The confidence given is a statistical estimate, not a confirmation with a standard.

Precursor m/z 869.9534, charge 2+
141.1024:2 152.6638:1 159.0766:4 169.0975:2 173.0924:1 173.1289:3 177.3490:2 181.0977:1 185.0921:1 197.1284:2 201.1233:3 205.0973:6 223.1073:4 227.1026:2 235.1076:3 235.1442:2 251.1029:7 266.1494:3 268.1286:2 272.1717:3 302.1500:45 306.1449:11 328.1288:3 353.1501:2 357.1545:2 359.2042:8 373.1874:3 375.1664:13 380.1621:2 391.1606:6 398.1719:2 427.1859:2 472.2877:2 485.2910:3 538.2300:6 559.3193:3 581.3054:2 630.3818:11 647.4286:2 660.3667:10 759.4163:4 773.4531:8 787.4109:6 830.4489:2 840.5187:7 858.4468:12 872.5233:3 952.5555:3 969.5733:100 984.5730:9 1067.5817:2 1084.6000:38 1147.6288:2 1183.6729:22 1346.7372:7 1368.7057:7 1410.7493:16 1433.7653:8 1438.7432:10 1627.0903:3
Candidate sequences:
#1 SAFSYVDPVITSISPR: near certain
Elemental formula: C79H123N19O25; Calculated monoisotopic mass: 1737.8938 Da; Precursor mass error: -0.9 ppm; Intensity explained: 61%; Cleavages seen: 13 of 15; Protein match: Hepatocyte growth factor receptor (Met, P16056); Location: 649-664; Organism: Mus musculus; Measured neutral mass: 1737.892 Da
Ion assignments: 272.1717 is y(2); 359.2042 is y(3); 472.2877 is y(4); 559.3193 is y(5); 660.3667 is y(6); 773.4531 is y(7); 872.5233 is y(8); 969.5733 is y(9); 485.2910 is y(9) 2+; 1084.6000 is y(10); 1183.6729 is y(11); 1346.7372 is y(12); 1433.7653 is y(13); 159.0766 is b(2); 306.1449 is b(3); 952.5555 is y(9)-NH3; 1067.5817 is y(10)-NH3; 375.1664 is b(4)-H2O; 538.2300 is b(5)-H2O; 173.1289 is internal SI-CO; 185.0921 is internal SP; 197.1284 is internal PV; 201.1233 is internal SI; 223.1073 is internal SY-CO; 235.1076 is internal FS; 251.1029 is internal SY; 380.1621 is internal FSY-H2O; 398.1719 is internal FSY

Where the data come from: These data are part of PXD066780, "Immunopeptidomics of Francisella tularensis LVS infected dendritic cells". MHC-II (I-Ab) complexes were immunoprecipitated with Y-3P antibody, acid-eluted and cleaned by SCX and C18 solid-phase extraction. Bacterial pellets were lysed in SDC and digested with Lys-C/trypsin. Nano-LC C18 reversed phase with positive-mode HCD DDA on a Q Exactive. Proteolytic digestion was not part of the sample preparation. Measurements were performed with Q Exactive as the instrument.